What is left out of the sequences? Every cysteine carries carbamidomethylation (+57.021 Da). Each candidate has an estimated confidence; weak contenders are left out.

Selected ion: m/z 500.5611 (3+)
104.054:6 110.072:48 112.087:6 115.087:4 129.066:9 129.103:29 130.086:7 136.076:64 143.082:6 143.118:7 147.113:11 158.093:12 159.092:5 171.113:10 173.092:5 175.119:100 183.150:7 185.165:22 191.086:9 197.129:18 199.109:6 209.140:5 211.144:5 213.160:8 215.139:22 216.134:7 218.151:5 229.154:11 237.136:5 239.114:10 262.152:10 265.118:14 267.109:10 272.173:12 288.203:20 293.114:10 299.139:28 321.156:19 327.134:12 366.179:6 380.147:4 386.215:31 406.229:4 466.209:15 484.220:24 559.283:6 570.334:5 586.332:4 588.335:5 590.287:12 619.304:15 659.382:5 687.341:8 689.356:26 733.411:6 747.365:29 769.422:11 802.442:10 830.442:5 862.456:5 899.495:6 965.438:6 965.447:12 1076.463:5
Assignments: y1 (147.113); y6 (619.304); y8 (747.365); y10 (965.438); y1-H2O (129.103); y1-NH3 (130.086); y11-H2O (1076.463); a2 (215.139); imm M (104.054); imm Y (136.076)
Ranking:
1) EIYESMGAGGDKDK | 0.90
Modified residues: none
Molecular formula: C62H98N16O25S
Monoisotopic mass: 1498.6610 Da
From protein: DUF3039 domain-containing protein (SRIMR7_25500, A0ABY3ZAN3)
Organism: Streptomyces rimosus

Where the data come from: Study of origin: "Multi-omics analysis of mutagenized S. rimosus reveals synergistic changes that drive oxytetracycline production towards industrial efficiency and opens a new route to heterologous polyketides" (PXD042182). Sample organism: Streptomyces rimosus subsp. rimosus. Experimental condition: material: cells. Digestion: trypsin. Run on Q Exactive HF. Where isotope peaks gave a fragment's charge, it was converted to its singly charged m/z.